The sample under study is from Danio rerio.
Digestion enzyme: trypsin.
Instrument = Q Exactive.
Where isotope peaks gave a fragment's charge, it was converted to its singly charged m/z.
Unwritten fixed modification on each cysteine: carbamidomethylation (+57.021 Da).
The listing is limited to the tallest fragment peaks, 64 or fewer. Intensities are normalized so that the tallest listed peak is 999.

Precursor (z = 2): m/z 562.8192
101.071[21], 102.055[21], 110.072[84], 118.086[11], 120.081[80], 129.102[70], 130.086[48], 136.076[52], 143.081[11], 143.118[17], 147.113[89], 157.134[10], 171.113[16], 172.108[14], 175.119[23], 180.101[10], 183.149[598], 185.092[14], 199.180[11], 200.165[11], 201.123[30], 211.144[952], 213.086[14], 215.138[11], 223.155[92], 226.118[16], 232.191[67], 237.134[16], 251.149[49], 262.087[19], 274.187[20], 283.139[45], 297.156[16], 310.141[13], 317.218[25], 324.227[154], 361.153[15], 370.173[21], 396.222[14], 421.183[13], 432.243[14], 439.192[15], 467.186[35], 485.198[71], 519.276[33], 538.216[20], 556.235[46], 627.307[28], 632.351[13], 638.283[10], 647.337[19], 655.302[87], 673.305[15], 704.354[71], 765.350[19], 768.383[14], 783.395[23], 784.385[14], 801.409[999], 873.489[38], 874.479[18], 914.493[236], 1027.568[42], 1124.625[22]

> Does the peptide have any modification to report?
None.

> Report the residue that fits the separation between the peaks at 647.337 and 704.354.
The two peaks differ by 57.017; this matches glycine (G), residue mass 57.021.

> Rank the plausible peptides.
PLLPGQSDAVK
ID confidence: 99%

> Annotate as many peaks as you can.
y1 +K at 147.113; y3 +AV at 317.218; y4 +D at 432.243; y5 +S at 519.276; y6 +Q at 647.337; y7 +G at 704.354; y8 +P at 801.409; y9 +L at 914.493; y10 +L at 1027.568; b2 +PL at 211.144; b3 +L at 324.227; y1-H2O at 129.102; y1-NH3 at 130.086; y8-H2O at 783.395; y8-NH3 at 784.385; a2 at 183.149; prec at 1124.625; int(AV-CO) at 143.118; int(AV) at 171.113; int(PGQ) at 283.139; int(PGQS) at 370.173; int(LPGQ) at 396.222; int(PGQSD) at 485.198; int(PGQSDA) at 556.235; immonium Q at 101.071

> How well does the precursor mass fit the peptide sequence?
The calculated m/z equals 562.8191; accordingly, the error equals +0.1 ppm.